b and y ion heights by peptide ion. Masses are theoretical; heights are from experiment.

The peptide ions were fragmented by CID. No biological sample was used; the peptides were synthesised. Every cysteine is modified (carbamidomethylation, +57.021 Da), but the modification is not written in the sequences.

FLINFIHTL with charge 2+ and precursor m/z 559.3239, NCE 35
<pre>
233.150=47 <y2>,
261.160=50 <b2>,
370.208=22 <y3>,
374.244=11 <b3>,
429.248=11 <y7^2>,
443.253=3 <b7^2>,
483.293=28 <y4>,
485.790=4 <y8^2>,
488.287=7 <b4>,
493.777=13 <b8^2>,
630.361=18 <y5>,
635.355=13 <b5>,
744.404=53 <y6>,
748.439=10 <b6>,
857.488=100 <y7>,
885.498=7 <b7>,
970.572=3 <y8>,
986.546=2 <b8>
</pre>

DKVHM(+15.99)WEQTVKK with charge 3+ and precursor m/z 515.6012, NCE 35
<pre>
147.113=4 <y1>,
172.102=9 <b3^2>,
238.166=2 <y4^2>,
240.632=6 <b4^2>,
244.129=15 <b2>,
275.208=9 <y2>,
302.195=9 <y5^2>,
314.150=6 <b5^2>,
343.198=15 <b3>,
366.716=6 <y6^2>,
374.276=9 <y3>,
407.189=11 <b6^2>,
459.756=17 <y7^2>,
471.711=77 <b7^2>,
475.324=28 <y4>,
480.257=72 <b4>,
533.273=32 <y8^2>,
535.740=13 <b8^2>,
586.264=36 <b9^2>,
601.803=38 <y9^2>,
603.382=32 <y5>,
627.292=23 <b5>,
635.798=23 <b10^2>,
651.337=100 <y10^2>,
699.845=28 <b11^2>,
715.385=9 <y11^2>,
732.425=15 <y6>,
813.371=9 <b6>,
918.504=9 <y7>,
942.414=4 <b7>,
1065.540=2 <y8>,
1270.589=4 <b10>
</pre>

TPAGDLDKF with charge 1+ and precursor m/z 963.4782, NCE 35
<pre>
294.181=2 <y2>,
409.208=2 <y3>,
442.193=11 <b5>,
522.292=15 <y4>,
555.277=14 <b6>,
637.319=4 <y5>,
670.304=65 <b7>,
694.341=35 <y6>,
765.378=32 <y7>,
798.399=100 <b8>,
862.430=8 <y8>
</pre>

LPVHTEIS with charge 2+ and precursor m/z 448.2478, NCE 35
<pre>
211.144=2 <b2>,
219.134=12 <y2>,
310.213=1 <b3>,
339.184=21 <b6^2>,
348.177=1 <y3>,
391.706=16 <y7^2>,
395.727=100 <b7^2>,
548.319=3 <b5>,
586.283=2 <y5>,
677.362=64 <b6>,
685.352=5 <y6>,
782.404=9 <y7>,
790.446=57 <b7>
</pre>

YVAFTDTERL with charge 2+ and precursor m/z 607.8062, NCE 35
<pre>
263.139=28 <b2>,
288.203=2 <y2>,
334.176=14 <b3>,
417.246=2 <y3>,
476.740=3 <y8^2>,
481.245=10 <b4>,
518.293=6 <y4>,
542.259=25 <b9^2>,
582.292=6 <b5>,
633.320=13 <y5>,
697.319=3 <b6>,
734.368=37 <y6>,
798.367=1 <b7>,
881.436=30 <y7>,
927.409=1 <b8>,
952.473=100 <y8>,
1051.542=1 <y9>
</pre>

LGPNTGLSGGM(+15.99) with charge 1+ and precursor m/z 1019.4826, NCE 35
<pre>
367.128=2 <y4>,
480.212=3 <y5>,
483.256=3 <b5>,
537.234=12 <y6>,
540.278=2 <b6>,
638.281=16 <y7>,
653.362=15 <b7>,
740.394=4 <b8>,
752.324=4 <y8>,
797.415=6 <b9>,
849.377=100 <y9>,
854.437=12 <b10>,
906.399=12 <y10>
</pre>

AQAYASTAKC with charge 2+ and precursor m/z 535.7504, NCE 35
<pre>
179.048=33 <y1>,
200.103=39 <b2>,
271.140=24 <b3>,
307.143=12 <y2>,
378.181=15 <y3>,
434.203=30 <b4>,
436.203=6 <y8^2>,
446.730=36 <b9^2>,
479.228=36 <y4>,
500.232=82 <y9^2>,
505.241=42 <b5>,
566.260=30 <y5>,
592.273=6 <b6>,
637.297=48 <y6>,
693.320=12 <b7>,
764.357=30 <b8>,
800.361=58 <y7>,
871.398=100 <y8>,
892.452=67 <b9>
</pre>